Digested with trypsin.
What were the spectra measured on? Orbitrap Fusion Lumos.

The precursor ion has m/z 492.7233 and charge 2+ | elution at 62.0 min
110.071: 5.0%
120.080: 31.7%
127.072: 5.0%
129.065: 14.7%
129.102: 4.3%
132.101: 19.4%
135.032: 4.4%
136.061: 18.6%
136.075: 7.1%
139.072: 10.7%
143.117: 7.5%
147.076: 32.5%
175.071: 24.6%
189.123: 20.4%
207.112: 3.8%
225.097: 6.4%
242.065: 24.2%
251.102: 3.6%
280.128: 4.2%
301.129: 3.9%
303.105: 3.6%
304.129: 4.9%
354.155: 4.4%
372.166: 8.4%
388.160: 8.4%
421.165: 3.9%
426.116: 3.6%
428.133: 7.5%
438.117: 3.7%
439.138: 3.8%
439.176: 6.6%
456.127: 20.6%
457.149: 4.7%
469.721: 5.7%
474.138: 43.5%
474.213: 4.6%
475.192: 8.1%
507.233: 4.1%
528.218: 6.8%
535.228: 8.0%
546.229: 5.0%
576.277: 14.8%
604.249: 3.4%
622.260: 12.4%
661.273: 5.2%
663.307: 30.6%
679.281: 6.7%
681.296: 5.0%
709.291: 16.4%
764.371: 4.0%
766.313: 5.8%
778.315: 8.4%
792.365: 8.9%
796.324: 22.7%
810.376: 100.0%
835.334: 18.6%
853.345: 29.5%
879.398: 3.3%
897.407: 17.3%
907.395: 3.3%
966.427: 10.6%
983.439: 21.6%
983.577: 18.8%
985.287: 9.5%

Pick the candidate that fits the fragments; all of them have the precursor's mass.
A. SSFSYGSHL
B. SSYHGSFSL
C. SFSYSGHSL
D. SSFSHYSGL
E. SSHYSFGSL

The answer is D. The b and y ion matches total 8 for A, 7 for B, 6 for C, 11 for D and 8 for E.

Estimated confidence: very strong, 99%
Assigned peaks: 132.101 y1, 189.123 y2, 576.277 y5, 663.307 y6, 810.376 y7, 897.407 y8, 175.071 b2, 546.229 b5, 709.291 b6, 796.324 b7, 853.345 b8, 792.365 y7-H2O, 879.398 y8-H2O, 304.129 b3-H2O, 528.218 b5-H2O, 778.315 b7-H2O, 835.334 b8-H2O, 147.076 a2, 681.296 a6, 225.097 int SH, 251.102 int YS, 301.129 int HY, 354.155 int FSH-H2O, 372.166 int FSH, 388.160 int SHY, 475.192 int SHYS, 535.228 int FSHY, 110.071 imm. H, 120.080 imm. F, 136.075 imm. Y